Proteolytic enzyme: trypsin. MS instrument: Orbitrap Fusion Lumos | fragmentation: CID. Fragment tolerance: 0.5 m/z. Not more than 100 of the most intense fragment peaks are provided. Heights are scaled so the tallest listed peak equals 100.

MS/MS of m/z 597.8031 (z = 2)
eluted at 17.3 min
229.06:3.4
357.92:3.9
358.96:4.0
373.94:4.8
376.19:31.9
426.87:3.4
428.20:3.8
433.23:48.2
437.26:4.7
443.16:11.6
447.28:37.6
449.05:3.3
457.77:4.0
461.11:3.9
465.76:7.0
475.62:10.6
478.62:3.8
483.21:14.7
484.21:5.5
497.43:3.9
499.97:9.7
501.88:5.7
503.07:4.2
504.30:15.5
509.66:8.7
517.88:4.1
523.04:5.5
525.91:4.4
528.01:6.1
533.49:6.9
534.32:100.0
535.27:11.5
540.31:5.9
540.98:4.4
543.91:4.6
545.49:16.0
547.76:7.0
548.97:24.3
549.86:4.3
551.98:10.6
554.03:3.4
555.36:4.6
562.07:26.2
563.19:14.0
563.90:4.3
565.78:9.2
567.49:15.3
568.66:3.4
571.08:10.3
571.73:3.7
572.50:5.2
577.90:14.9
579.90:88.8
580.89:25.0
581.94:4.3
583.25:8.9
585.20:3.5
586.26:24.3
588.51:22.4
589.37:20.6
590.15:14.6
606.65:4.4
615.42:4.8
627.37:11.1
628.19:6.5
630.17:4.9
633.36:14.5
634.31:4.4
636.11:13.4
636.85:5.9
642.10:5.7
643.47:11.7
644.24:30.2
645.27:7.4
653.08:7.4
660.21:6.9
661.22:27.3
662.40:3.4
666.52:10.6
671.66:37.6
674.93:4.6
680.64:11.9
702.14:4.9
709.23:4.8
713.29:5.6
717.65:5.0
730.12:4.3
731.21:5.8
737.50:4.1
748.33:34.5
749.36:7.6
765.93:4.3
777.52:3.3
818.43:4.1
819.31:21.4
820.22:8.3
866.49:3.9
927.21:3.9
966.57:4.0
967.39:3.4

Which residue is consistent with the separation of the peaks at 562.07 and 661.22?
The observed gap, 99.15, agrees with the residue mass of valine (V), 99.07.

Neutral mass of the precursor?
From (m/z − 1.00728) × 2 we get 1193.592 Da.

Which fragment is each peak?
534.32 = y3+ | 447.28 = y2+ | 748.33 = y5+ | 376.19 = y1+ or b3+ | 644.24 = b6-NH3+ | 661.22 = b6+ | 562.07 = b5+ | 819.31 = b8+ or y6+ | 633.36 = y4+ | 535.27 = y3+ iso1 | 749.36 = y5+ iso1 | 645.27 = b6-NH3+ iso1 | 615.42 = y4-H2O+ | 634.31 = y4+ iso1 | 966.57 = y7+ | 662.40 = b6+ iso1 | 229.06 = b2+

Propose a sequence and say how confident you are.
* NNM[+15.9949]ADVSAK[+229.1629] [99%]

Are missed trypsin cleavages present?
Missed sites: 0.